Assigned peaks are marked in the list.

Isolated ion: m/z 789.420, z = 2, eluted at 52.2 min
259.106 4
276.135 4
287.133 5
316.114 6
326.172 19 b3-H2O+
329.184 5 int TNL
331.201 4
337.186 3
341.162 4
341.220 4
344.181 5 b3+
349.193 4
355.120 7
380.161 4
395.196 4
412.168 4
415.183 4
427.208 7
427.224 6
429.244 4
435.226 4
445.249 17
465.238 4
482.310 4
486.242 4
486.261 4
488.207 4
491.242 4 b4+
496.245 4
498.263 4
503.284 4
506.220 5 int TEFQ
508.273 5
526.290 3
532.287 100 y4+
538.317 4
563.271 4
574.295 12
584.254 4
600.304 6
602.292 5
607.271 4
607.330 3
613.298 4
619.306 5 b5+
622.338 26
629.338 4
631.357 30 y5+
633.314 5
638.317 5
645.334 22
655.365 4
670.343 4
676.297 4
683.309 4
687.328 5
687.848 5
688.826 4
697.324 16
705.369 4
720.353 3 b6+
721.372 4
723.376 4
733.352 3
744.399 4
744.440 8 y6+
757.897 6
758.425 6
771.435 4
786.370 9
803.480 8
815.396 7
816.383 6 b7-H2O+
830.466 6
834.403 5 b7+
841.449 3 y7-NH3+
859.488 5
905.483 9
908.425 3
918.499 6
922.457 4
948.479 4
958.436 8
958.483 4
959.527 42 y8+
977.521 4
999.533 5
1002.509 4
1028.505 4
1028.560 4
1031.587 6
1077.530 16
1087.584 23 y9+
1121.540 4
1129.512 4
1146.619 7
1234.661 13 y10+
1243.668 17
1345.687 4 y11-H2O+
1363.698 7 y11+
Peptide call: ITEFQTNLVPYPR
P(correct): 99%
Alternatives: none
Intensity explained: 38%
Specificity: one end was not made by the enzyme

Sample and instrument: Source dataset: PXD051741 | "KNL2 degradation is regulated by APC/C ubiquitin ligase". Taxonomy: Arabidopsis thaliana. Experimental condition: extract: IgG bead affinity purification, in-gel tryptic digest. The enzyme used for digestion was trypsin. The instrument was maXis.